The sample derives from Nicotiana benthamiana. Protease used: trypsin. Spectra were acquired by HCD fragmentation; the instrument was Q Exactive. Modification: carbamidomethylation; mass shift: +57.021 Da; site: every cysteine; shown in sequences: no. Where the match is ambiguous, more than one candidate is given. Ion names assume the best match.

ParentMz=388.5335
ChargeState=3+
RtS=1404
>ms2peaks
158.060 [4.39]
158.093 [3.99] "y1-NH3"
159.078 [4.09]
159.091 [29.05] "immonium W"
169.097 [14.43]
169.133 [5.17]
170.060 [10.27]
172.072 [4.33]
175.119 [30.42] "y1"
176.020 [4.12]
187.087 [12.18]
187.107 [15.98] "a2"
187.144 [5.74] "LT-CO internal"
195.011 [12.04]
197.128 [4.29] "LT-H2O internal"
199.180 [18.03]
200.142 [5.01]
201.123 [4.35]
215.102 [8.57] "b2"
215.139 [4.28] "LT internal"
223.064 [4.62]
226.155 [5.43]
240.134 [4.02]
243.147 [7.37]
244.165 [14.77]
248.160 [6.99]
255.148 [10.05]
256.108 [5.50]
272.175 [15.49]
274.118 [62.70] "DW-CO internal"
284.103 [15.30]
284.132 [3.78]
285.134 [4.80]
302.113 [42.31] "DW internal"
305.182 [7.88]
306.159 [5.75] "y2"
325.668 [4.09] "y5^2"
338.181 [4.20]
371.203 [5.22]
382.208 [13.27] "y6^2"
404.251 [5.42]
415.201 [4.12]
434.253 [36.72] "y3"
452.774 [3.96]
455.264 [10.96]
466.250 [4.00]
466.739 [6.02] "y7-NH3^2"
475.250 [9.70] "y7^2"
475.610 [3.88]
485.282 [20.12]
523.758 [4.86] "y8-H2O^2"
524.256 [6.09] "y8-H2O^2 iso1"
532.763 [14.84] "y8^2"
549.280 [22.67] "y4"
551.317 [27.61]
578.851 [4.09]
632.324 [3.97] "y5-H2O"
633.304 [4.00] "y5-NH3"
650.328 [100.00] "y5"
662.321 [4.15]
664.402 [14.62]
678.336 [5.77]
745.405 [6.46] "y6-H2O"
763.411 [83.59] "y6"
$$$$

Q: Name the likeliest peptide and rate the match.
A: VDWLTDKMR
How sure: high
Other candidates: -

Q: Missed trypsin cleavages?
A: 1, C-terminal to K7.

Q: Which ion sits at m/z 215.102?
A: m/z 215.102 corresponds to b2, i.e. the first 2 residues (VD), charge 1+.

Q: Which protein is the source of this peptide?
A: Eukaryotic initiation factor 4A-10 (P41382, Nicotiana tabacum), residues 292 to 300; the same sequence is also encoded elsewhere (other genes: 22).

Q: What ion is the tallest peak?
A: Assignment for m/z 650.328: y5, i.e. the last 5 residues (TDKMR), charge 1+.